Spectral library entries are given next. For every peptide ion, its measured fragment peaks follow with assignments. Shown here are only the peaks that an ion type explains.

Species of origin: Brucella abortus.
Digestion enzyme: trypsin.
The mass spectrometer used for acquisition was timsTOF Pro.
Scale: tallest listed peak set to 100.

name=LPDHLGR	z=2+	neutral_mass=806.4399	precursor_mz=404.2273
              mass relative abundance              label
--------------------------------------------------------
          694.3658                100                 y6
          597.3108                 82                 y5
          482.2834                 62                 y4
          350.1447                 31            int PDH
          345.2238                 31                 y3
          520.2500                 12          int PDHLG
          290.1549                  9           y5-H2O²⁺
          579.3025                  6             y5-H2O
          465.2629                  6             y4-NH3
          633.3370                  4                 b6
//
Chance of being right: 98%

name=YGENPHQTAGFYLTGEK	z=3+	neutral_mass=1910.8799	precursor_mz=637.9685
              mass relative abundance              label
--------------------------------------------------------
         1911.8888                100          precursor
          874.9208                 71              y16²⁺
          710.3737                 31                 y6
          846.3950                 23              y15²⁺
          490.7158                 11           b9-H2O²⁺
          874.8942                  8          b16-NH3²⁺
         1086.5551                  8                y10
          915.4641                  7             y8 13C
          676.3397                  7              y12²⁺
          837.3979                  7          y15-H2O²⁺
          464.2303                  7           int PHQT
         1214.5947                  7                y11
          914.4562                  6                 y8
          724.8654                  6              y13²⁺
         1068.5298                  4            y10-H2O
          434.2290                  4                 y4
          809.3224                  4             b7-NH3
          491.2000                  4           b9-NH3²⁺
          547.3089                  3                 y5
//
Chance of being right: 99%

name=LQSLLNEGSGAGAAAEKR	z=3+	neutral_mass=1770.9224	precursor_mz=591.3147
              mass relative abundance              label
--------------------------------------------------------
          702.3924                100                 y7
          765.9013                 53              y16²⁺
         1330.6703                 50                y14
          645.3682                 45                 y6
          574.3275                 38                 y5
          722.3779                 37              y15²⁺
          830.4495                 36                 y9
          303.2146                 33                 y2
          503.2943                 31                 y4
          329.1811                 29                 b3
          657.3357                 21          y14-NH3²⁺
          917.4798                 21                y10
          609.3007                 20              y13²⁺
          555.3481                 18                 b5
          311.1709                 18             b3-H2O
          228.1353                 15             int LN
          974.4902                 15                y11
          487.7526                 14              y11²⁺
          543.7730                 14          y12-NH3²⁺
          351.7029                 13               y7²⁺
          600.2979                 12          y13-H2O²⁺
          600.7752                 12          y13-NH3²⁺
         1103.5498                 12                y12
          669.3904                 11                 b6
//
Chance of being right: 99%

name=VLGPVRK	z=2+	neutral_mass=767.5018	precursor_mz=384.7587
              mass relative abundance              label
--------------------------------------------------------
          556.3567                100                 y5
          669.4410                 50                 y6
          499.3353                 21                 y4
          539.3309                 15             y5-NH3
          482.3042                 10             y4-NH3
          286.1858                  5             y2-NH3
          335.2225                  4               y6²⁺
          481.3250                  3             y4-H2O
          402.2861                  2                 y3
          410.2498                  2           int GPVR
          303.2138                  2                 y2
//
Chance of being right: 99%